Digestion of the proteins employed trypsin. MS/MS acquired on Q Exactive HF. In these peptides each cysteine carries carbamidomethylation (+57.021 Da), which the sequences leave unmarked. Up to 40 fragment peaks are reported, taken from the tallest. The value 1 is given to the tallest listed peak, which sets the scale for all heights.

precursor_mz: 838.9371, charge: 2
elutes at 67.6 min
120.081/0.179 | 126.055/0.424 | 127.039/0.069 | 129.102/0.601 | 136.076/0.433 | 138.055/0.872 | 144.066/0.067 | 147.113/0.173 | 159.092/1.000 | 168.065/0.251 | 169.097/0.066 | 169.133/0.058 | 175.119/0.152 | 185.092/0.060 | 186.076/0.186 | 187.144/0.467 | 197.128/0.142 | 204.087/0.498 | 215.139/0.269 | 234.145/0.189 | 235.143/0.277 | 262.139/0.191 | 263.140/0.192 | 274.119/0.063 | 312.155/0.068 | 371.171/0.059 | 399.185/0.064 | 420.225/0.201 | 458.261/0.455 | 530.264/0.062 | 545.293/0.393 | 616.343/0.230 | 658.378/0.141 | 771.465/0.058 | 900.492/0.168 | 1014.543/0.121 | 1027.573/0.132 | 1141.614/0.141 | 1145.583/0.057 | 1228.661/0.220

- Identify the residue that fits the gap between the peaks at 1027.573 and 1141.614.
  That is a gap of 114.041, so it matches asparagine (N) (residue mass 114.043).

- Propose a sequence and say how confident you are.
  - VYWSNGAQIISPVDK: 99%

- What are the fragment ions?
  - y1, 147.113
- y2, 262.139
- y4, 458.261
- y5, 545.293
- y6, 658.378
- y7, 771.465
- y10, 1027.573
- y11, 1141.614
- y12, 1228.661
- b2, 263.140
- y1-18, 129.102
- a2, 235.143
- internal-PV-28, 169.133
- internal-SP, 185.092
- internal-PV, 197.128
- internal-WS, 274.119
- internal-PVD, 312.155
- internal-SPVD, 399.185
- imm Y, 136.076
- imm W, 159.092

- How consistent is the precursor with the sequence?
  Theoretical m/z = 838.9358, thus error = +1.6 ppm.

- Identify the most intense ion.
  Assignment for m/z 159.092: imm W, i.e. the immonium ion of tryptophan.